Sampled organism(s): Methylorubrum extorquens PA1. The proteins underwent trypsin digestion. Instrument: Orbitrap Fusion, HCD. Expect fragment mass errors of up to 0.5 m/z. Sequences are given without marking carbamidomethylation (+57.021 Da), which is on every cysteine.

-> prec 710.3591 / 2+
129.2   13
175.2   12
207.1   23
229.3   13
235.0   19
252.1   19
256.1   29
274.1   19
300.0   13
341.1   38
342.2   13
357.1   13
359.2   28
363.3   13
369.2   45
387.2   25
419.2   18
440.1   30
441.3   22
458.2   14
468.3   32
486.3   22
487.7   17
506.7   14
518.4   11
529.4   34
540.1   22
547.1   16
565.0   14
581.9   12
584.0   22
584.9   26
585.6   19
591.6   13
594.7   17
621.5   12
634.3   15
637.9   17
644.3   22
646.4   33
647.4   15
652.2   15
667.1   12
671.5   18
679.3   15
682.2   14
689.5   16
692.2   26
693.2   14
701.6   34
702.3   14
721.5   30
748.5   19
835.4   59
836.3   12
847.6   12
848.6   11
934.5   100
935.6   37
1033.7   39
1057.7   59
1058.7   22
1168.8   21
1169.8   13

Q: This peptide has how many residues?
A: 15 residues in total.

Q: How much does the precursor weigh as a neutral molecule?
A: First m/z − 1.00728, then × 2: 1418.704 Da.

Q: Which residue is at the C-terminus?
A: It is lysine (K).

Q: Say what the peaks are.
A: y5 (419.2), y7 (634.3), y8 (721.5), y9 (835.4), y10 (934.5), y11 (1033.7), b3 (274.1), b4 (387.2), b5 (486.3), y1-18 (129.2), y6-18 (529.4), b3-18 (256.1), b4-18 (369.2), a4 (359.2), a5 (458.2), a7 (671.5), precursor-18^2+ (701.6), y9 isotope (836.3), y10 isotope (935.6)

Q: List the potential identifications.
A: EGSLVVNSSQGGGTK (prob. 99%)

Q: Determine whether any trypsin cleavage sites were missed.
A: None.